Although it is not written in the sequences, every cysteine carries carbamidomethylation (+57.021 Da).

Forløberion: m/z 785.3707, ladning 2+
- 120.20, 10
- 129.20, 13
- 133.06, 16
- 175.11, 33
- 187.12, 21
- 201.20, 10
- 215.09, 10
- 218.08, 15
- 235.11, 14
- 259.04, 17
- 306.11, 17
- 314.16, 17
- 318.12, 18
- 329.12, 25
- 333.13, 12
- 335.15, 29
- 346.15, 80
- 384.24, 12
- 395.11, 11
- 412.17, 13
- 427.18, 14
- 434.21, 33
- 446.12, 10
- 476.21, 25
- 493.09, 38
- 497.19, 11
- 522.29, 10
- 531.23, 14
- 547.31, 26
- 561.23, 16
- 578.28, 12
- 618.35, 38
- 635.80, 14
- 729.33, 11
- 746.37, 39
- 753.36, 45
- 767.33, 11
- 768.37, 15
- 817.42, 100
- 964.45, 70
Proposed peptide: CGQM(+15.99)IFAQALVCR
Est. probability: 0.99
Modifications: oxidation on M4
Chemical formula: C65H108N20O19S3
Calculated mass: 1568.7262 Da
Error: +0.4 ppm
Share of listed intensity explained: 70%
Observed mass: 1568.727 Da
Order not fixed by the main ion series: C1-G2
Peak annotations:
* 120.20 = imm F
* 133.06 = a1+
* 175.11 = y1+
* 218.08 = b2+
* 318.12 = a3+ or y2-NH3+
* 329.12 = b3-NH3+
* 335.15 = y2+
* 346.15 = b3+
* 434.21 = y3+
* 476.21 = b4-NH3+
* 493.09 = b4+
* 547.31 = y4+
* 578.28 = a5+
* 618.35 = y5+
* 729.33 = y6-NH3+
* 746.37 = y6+
* 753.36 = b6+
* 817.42 = y7+
* 964.45 = y8+

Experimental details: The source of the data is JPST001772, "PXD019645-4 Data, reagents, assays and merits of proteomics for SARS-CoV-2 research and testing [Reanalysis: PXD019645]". The digesting enzyme was trypsin. Data acquired on Orbitrap Fusion Lumos. Expect fragment mass errors of up to 0.5 m/z.